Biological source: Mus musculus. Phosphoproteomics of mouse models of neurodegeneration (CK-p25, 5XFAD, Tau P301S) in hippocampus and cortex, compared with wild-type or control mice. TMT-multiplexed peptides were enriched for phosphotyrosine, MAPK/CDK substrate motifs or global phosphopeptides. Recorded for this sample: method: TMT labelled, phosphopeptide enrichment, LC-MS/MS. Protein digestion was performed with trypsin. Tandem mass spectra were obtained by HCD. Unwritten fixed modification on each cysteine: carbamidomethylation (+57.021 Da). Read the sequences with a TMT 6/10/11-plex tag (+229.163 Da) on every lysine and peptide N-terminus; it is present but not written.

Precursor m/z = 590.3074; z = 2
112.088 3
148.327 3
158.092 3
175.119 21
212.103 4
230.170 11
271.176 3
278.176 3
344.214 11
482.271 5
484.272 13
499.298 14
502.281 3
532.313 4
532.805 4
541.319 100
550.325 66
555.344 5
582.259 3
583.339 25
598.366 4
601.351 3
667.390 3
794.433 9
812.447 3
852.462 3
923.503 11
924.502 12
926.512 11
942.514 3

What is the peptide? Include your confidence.
1. NAS[+79.9663]VPNLR [high, 99%]

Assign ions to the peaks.
ion	m/z
y1	175.119
y4	499.298
y5	598.366
b1	344.214
y1-NH3	158.092
y2-NH3	271.176
y4-NH3	482.271
y6-H3PO4	667.390
b3-H3PO4	484.272
b4-H3PO4	583.339
b6-H3PO4	794.433
prec-H3PO4^2	541.319
internal PN	212.103
imm. R-NH3	112.088
intact tag	230.170

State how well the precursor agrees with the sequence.
The calculated m/z equals 590.3079; accordingly, the error equals -0.8 ppm.

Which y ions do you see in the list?
y1, y4 and y5.